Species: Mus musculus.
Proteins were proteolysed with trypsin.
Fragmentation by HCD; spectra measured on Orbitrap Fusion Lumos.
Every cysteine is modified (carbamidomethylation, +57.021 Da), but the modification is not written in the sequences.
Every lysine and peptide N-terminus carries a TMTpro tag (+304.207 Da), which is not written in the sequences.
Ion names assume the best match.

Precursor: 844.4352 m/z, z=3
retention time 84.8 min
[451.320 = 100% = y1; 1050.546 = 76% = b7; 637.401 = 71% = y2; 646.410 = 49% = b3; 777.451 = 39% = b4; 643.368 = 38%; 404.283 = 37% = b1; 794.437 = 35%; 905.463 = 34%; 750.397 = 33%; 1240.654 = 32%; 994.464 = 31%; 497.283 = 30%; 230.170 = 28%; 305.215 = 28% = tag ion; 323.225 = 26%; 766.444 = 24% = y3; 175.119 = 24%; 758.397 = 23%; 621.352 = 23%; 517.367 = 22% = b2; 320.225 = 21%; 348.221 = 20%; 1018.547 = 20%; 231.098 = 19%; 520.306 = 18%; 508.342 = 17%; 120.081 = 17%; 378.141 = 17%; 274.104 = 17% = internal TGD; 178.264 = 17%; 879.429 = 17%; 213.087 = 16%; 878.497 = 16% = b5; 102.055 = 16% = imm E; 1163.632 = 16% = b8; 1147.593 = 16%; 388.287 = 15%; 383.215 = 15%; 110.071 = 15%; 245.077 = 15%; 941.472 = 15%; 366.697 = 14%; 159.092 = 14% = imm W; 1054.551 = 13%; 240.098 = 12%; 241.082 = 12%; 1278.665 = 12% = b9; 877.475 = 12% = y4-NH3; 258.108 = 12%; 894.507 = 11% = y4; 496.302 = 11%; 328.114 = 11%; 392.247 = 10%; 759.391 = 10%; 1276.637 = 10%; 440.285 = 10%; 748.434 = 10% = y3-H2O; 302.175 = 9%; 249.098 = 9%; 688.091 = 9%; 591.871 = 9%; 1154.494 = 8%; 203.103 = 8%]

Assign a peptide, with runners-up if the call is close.
VLEMTGDIDETEQEWK
Estimated probability: 0.99
Other contenders: none